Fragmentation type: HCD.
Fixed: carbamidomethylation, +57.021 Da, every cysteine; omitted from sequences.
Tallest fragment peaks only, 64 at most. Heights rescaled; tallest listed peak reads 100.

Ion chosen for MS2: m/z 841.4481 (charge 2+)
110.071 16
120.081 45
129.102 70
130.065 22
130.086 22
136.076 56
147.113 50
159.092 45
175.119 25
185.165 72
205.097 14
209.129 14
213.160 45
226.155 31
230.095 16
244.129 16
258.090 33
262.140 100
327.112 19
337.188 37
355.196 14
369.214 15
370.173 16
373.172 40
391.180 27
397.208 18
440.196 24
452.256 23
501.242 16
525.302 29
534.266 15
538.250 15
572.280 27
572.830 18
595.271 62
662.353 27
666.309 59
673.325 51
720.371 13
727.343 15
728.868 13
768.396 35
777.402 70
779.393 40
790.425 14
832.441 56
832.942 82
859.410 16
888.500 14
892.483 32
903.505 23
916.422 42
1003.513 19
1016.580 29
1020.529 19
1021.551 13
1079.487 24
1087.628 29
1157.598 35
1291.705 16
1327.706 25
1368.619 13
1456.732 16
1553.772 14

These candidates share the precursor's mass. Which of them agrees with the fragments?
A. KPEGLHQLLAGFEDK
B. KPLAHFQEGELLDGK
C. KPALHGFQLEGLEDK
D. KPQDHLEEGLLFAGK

Answer: A

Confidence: firm
Marked peaks: {"y2": 262.140, "precursor-NH3^2+": 832.942, "y14^2+": 777.402, "y1-H2O": 129.102, "y5": 595.271, "y6": 666.309, "precursor-H2O^2+": 832.441, "y1": 147.113, "immonium F": 120.081, "y3-H2O": 373.172, "y7": 779.393, "b3-H2O": 337.188, "b14^2+": 768.396, "y10": 1157.598, "y8": 892.483, "b2": 226.155, "b9": 1016.580, "b10": 1087.628, "b5": 525.302, "y3": 391.180, "b6": 662.353, "y12": 1327.706, "b8": 903.505, "b8^2+": 452.256, "y1-NH3": 130.086, "y9": 1020.529, "y9-NH3": 1003.513, "b11^2+": 572.830, "internal-PEGL": 397.208, "b12": 1291.705, "immonium H": 110.071, "y2-H2O": 244.129, "y13": 1456.732, "internal-PEGLH": 534.266, "y4": 538.250, "internal-GF": 205.097, "b7": 790.425, "b2-NH3": 209.129, "b3": 355.196, "y14": 1553.772, "y13-NH3^2+": 720.371, "y13^2+": 728.868}